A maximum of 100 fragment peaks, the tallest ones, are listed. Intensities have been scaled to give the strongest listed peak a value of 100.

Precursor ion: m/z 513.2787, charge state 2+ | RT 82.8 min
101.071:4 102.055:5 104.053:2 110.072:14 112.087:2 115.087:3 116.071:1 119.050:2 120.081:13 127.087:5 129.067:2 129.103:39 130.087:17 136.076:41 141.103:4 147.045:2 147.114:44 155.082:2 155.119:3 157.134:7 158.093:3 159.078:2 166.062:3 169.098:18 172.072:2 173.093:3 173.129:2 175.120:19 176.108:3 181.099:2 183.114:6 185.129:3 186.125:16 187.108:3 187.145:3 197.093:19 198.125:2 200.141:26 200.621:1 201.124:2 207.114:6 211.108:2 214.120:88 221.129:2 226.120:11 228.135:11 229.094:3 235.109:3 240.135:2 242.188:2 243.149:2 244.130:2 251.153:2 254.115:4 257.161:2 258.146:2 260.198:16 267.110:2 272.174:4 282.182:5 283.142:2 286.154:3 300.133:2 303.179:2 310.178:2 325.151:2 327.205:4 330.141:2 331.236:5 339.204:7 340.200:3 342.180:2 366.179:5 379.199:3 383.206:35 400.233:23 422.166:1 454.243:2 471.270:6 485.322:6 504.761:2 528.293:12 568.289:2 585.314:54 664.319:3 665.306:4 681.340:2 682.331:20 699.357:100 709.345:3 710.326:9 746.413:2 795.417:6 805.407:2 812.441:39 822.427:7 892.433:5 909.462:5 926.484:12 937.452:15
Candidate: VNINGGAPQR
Confidence in the match: 0.99
Mods: none
Calculated mass: 1024.5414 Da
Backbone bonds with an ion: 9 of 9
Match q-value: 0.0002
Measured neutral mass: 1024.543 Da
Residues whose order the peaks leave open: none
Peak identities:
immonium Q 101.07
immonium R-NH3 112.09
int. GA 129.07
int. AP-CO 141.10
y1-NH3 158.09
int. AP 169.10
int. NG 172.07
y1 175.12
a2 186.13
b2-NH3 197.09
int. PQ-CO 198.13
int. NI-CO 200.14
b2 214.12
int. PQ 226.12
int. NI 228.14
int. NGG 229.09
int. GGAP 283.14
y2-NH3 286.15
int. NGGA 300.13
y2 303.18
b3-NH3 310.18
b3 327.21
int. NIN 342.18
y3-NH3 383.21
y3 400.23
y4-NH3 454.24
y4 471.27
y5 528.29
y6-NH3 568.29
y6 585.31
y7-NH3 682.33
y7 699.36
y8-NH3 795.42
y8 812.44
y9-NH3 909.46
y9 926.48

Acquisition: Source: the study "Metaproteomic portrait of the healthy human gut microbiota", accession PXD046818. Re-analysis of ten public label-free fecal metaproteomics datasets from healthy adults across several countries, aiming to define core and variable gut microbial functions and taxon contributions to metabolic pathways. Results are rank-based or averaged across datasets because preparation and analytical methods differ. Experimental condition: organism: human gut metagenome; material: feces; clinical group: healthy. The sample was digested using trypsin. The instrument was orbitrap, and the fragmentation method was HCD.